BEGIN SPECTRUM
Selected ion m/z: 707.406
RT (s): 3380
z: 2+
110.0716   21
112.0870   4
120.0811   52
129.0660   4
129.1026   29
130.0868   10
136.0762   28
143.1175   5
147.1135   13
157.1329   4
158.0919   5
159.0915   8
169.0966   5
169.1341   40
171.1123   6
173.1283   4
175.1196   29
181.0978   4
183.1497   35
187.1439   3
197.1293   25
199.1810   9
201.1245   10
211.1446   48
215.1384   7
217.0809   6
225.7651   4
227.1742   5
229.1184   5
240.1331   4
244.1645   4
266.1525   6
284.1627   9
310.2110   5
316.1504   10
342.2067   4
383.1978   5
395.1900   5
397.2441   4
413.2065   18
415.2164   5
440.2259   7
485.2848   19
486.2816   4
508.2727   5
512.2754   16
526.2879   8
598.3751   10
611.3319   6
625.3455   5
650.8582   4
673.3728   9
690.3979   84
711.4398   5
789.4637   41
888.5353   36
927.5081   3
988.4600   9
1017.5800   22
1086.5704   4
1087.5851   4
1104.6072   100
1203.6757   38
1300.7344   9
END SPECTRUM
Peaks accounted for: 175.1196: y1 +R | 690.3979: y6 | 789.4637: y7 +V | 888.5353: y8 +V | 1017.5800: y9 +E | 1104.6072: y10 +S | 1203.6757: y11 +V | 1300.7344: y12 +P | 650.8582: y12(2+) | 211.1446: b2 +LP | 310.2110: b3 +V | 397.2441: b4 +S | 526.2879: b5 +E | 625.3455: b6 +V | 158.0919: y1-17 | 673.3728: y6-17 | 1087.5851: y10-17 | 508.2727: b5-18 | 183.1497: a2 | 169.1341: PV-28 internal | 197.1293: PV internal | 201.1245: EV-28 internal | 217.0809: SE internal | 229.1184: EV internal | 266.1525: PVS-18 internal | 284.1627: PVS internal | 316.1504: VSE internal | 413.2065: PVSE internal | 415.2164: VSEV internal | 512.2754: PVSEV internal | 112.0870: Imm-R-17 | 120.0811: Imm-F
First choice: LPVSEVVPFSALR
Certainty: very high, 99%
Cleavages seen: 8 of 12; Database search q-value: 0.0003; Observed mass: 1412.797 Da; Stretches of unproven order: P8-L12

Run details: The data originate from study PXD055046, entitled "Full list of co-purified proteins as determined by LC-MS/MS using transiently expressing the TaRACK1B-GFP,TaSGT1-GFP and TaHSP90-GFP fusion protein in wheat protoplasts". Biological source: Triticum aestivum. The protein sample was treated with trypsin for digestion. These are HCD spectra.